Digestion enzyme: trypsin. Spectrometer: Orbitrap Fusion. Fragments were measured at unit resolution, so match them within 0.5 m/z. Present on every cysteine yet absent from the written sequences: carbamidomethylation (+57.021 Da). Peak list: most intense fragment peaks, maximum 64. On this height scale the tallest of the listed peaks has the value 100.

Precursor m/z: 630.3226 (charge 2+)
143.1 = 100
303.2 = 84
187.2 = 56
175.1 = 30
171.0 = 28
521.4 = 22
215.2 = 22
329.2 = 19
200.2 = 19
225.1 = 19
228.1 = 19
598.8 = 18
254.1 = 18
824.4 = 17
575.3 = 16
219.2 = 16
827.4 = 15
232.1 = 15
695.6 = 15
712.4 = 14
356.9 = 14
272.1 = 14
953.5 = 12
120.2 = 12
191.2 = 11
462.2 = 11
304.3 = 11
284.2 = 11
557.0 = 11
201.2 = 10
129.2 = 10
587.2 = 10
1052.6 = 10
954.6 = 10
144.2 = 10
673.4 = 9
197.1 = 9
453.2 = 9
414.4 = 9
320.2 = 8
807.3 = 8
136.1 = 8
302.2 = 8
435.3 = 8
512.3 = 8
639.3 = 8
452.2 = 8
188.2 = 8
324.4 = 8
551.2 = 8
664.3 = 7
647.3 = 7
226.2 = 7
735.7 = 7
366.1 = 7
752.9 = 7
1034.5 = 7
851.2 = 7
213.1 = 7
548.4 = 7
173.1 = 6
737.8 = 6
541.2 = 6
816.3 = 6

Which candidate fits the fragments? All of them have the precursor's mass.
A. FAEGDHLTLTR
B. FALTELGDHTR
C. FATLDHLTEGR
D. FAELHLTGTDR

Result: C, FATLDHLTEGR.

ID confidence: 99%
Identified fragments: 175.1 (y1); 521.4 (y9++); 215.2 (y2-NH3); 575.3 (y5); 219.2 (b2); 827.4 (y7); 232.1 (y2); 712.4 (y6); 356.9 (y6++); 191.2 (a2); 462.2 (y4); 557.0 (y10++); 414.4 (y7++); 320.2 (b3); 302.2 (b3-H2O); 512.3 (y9-H2O++)